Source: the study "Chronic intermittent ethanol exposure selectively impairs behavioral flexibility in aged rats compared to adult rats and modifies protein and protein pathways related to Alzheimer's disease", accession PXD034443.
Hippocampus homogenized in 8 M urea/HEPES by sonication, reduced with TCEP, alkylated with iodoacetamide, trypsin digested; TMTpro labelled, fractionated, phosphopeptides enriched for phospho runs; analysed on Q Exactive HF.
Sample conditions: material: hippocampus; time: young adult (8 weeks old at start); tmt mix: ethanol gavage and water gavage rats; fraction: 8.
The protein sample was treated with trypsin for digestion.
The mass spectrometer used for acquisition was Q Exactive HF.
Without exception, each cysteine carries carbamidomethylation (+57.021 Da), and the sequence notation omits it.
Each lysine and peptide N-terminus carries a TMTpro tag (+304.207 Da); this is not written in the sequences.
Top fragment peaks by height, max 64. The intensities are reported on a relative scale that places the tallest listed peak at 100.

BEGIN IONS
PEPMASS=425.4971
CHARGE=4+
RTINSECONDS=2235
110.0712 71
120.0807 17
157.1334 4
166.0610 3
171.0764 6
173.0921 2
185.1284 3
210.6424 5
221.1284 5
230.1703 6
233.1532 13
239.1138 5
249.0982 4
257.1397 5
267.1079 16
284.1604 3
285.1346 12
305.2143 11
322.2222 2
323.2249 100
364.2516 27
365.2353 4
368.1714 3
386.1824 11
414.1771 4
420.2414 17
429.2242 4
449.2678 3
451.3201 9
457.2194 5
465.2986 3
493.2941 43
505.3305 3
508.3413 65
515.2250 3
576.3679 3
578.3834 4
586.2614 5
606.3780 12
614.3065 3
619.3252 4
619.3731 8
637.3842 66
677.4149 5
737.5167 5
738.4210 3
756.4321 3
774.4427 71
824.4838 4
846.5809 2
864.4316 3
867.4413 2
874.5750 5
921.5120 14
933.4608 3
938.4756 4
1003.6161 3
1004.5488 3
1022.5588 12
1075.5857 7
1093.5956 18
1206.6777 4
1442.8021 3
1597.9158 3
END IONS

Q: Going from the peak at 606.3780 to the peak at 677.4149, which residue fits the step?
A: Between the peaks lies a gap of 71.0369, matching alanine (A), for which the residue mass is 71.0371.

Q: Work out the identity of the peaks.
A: y1 451.32, y2 508.34, y3 637.38, y4 774.44, y5 921.51, y6 1022.56, y7 1093.60, y8 1206.68, b2 493.29, b3 606.38, b4 677.41, y3-H2O 619.37, y4-H2O 756.43, y6-H2O 1004.55, y7-H2O 1075.59, a2 465.30, a3 578.38, internal LA-CO 157.13, internal AT 173.09, internal LA 185.13, internal HE-CO 239.11, internal HE-H2O 249.10, internal FH-CO 257.14, internal HE 267.11, internal FH 285.13, internal TFH-H2O 368.17, internal TFH 386.18, internal FHE 414.18, internal ATFH 457.22, internal TFHE 515.23, Imm-H 110.07, Imm-F 120.08, tag ion 305.21

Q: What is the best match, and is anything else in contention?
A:
#1 TSLATFHEGK (99%)

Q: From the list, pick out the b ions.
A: b2, b3 and b4.

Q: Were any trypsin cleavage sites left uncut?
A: Zero missed sites.

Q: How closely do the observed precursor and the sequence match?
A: By calculation the m/z is 425.4972, which means an error of -0.3 ppm.

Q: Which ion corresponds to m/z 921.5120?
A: The peak at m/z 921.5120 is assigned to y5, which represents the last 5 residues (FHEGK), charge 1+.